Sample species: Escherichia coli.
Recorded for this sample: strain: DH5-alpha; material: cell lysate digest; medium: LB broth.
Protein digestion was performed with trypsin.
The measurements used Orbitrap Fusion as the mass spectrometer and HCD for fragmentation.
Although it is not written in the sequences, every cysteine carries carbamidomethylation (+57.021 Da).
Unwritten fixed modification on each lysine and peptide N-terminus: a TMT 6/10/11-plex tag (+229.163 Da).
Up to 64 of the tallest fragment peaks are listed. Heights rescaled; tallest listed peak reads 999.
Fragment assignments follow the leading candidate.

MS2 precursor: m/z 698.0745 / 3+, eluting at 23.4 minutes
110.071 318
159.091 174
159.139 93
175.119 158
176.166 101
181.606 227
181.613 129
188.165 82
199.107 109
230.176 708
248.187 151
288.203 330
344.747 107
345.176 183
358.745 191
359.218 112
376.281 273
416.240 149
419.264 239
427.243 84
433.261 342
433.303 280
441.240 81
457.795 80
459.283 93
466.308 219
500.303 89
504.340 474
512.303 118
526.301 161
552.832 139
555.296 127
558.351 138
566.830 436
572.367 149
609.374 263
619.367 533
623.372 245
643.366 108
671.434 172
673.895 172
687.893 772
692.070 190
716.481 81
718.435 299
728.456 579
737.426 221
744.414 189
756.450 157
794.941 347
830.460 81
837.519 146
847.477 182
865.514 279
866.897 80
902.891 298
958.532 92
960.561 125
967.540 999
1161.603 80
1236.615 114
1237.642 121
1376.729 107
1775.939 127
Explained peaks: 376.281 -> y1 +K | 433.303 -> y2 +G | 504.340 -> y3 +A | 619.367 -> y4 +D | 718.435 -> y5 +V | 847.477 -> y6 +E | 960.561 -> y7 +L | 1376.729 -> y10 +PTW[Dioxidation] | 359.218 -> b1 +E | 716.481 -> b2 +K | 358.745 -> b2^2+ | 457.795 -> b4^2+ +PT | 566.830 -> b5^2+ +W[Dioxidation] | 623.372 -> b6^2+ +L | 687.893 -> b7^2+ +E | 737.426 -> b8^2+ +V | 794.941 -> b9^2+ +D | 830.460 -> b10^2+ +A | 1161.603 -> y8-NH3 | 692.070 -> prec-H2O^3+ | 159.091 -> imm(W)
First choice: EKPTW[Dioxidation]LEVDAGK
Certainty: 90%
Runners-up: none found
Monoisotopic mass: 2091.1821 Da; Error: +9.4 ppm; Species: Escherichia coli; Measured neutral mass: 2091.202 Da; Residues the ladder does not order: P3-T4